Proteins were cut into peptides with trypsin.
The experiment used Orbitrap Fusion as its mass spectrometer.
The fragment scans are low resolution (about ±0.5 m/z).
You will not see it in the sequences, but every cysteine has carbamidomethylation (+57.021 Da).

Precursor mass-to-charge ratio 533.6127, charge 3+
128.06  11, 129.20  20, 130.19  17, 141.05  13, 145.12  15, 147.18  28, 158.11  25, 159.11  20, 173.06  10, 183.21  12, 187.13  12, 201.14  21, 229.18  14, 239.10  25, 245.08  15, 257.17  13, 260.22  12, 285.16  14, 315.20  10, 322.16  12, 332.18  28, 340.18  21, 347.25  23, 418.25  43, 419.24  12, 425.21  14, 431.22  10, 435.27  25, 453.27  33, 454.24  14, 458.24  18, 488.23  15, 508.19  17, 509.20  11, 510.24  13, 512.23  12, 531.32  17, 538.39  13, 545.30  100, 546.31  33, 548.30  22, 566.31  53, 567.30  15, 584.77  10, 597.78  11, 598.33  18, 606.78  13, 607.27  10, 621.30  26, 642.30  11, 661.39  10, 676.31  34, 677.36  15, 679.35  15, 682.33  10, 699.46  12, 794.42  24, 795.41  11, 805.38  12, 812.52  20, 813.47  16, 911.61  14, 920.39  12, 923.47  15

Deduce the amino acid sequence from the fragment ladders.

A neutral mass of 1597.816 Da follows from the precursor at m/z 533.6127 with charge 3+.

Here is the y series, read from the C-terminus and starting from water plus a proton (19.018):
y1 147.18: +128.16 = K/Q
y3 332.18: +185.00 = perhaps A + N, or G + K/Q (order unknown)
y4 431.22: +99.04 = V
y5 488.23: +57.01 = G
y6 545.30: +57.07 = G
y7 676.31: +131.01 = M
y8 805.38: +129.07 = E
y9 920.39: +115.01 = D
Step from the final y ion to the whole peptide (MH+): 678.43 = an open gap

For the b series, read from the N-terminus and start from a proton (1.007):
b2 239.10: +238.09 = perhaps H + T (order unknown)
b3 340.18: +101.08 = T
b4 453.27: +113.09 = L/I
b5 566.31: +113.04 = L/I
b6 679.35: +113.04 = L/I
b7 794.42: +115.07 = D
b8 923.47: +129.05 = E

Together the steps give {238.09}TLLLDEMGGV{185.00}(K/Q), with each open stretch written as its mass. L is written for L/I.

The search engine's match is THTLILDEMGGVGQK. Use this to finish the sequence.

TH weighs 238.107, for the gap of 238.09.
GQ weighs 185.080, for the gap of 185.00.
Total: 1597.813 Da calculated, 1597.816 Da from the precursor.

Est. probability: 0.99
Matched peaks:
147.18  y1
332.18  y3
431.22  y4
488.23  y5
545.30  y6
676.31  y7
805.38  y8
920.39  y9
239.10  b2
340.18  b3
453.27  b4
566.31  b5
679.35  b6
794.42  b7
923.47  b8
584.77  b11²⁺
257.17  y2-H2O
315.20  y3-NH3
322.16  b3-H2O
435.27  b4-H2O
548.30  b5-H2O
661.39  b6-H2O
425.21  a4
546.31  y6+i
567.30  b5+i
677.36  y7+i
795.41  b7+i